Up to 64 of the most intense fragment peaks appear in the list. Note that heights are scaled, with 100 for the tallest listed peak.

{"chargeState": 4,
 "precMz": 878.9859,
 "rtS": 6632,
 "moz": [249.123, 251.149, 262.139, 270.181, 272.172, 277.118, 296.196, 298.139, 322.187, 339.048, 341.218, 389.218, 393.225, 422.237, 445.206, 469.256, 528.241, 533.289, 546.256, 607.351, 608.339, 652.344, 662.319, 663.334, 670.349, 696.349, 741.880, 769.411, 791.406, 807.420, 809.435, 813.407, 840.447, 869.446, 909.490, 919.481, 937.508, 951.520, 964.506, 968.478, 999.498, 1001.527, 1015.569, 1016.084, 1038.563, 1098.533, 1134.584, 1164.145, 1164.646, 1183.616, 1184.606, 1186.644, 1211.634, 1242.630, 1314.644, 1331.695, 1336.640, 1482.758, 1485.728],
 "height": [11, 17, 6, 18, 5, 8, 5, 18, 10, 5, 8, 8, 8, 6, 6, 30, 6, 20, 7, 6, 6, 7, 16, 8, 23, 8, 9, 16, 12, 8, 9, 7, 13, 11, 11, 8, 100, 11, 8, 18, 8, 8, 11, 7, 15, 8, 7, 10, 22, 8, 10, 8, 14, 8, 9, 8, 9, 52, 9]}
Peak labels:
* 937.508 = y9
* 1482.758 = y14
* 469.256 = y9²⁺
* 670.349 = y6
* 1164.646 = b21²⁺
* 533.289 = y5
* 298.139 = PAE internal
* 251.149 = HL internal
* 769.411 = y7
* 1038.563 = y10
* 840.447 = y8
* 249.123 = FT internal
* 322.187 = AHL internal
* 741.880 = y14²⁺
* 1314.644 = y12
* 277.118 = EF internal
* 919.481 = y9-H2O
* 393.225 = b7-NH3²⁺
* 652.344 = y6-H2O
* 546.256 = PAEFT internal
* 1016.084 = b18²⁺
* 262.139 = y2
* 445.206 = PAEF internal
First choice: VNFKLLSHC[+57.0215]LLVTLAAHLPAEFTPAVHASLDK
Reliability: 0.90
Calculated mass: 3511.9014 Da | Mass error: +3.7 ppm | Explained intensity: 56% | Termini: one end was not made by the enzyme | Order taken from the database: V1-L18, P19-A20, A28-L30, D31-K32

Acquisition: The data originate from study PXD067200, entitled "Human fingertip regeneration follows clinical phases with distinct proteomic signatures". Organism: Homo sapiens. Digestion was done with trypsin. The measurements were made on Q Exactive HF.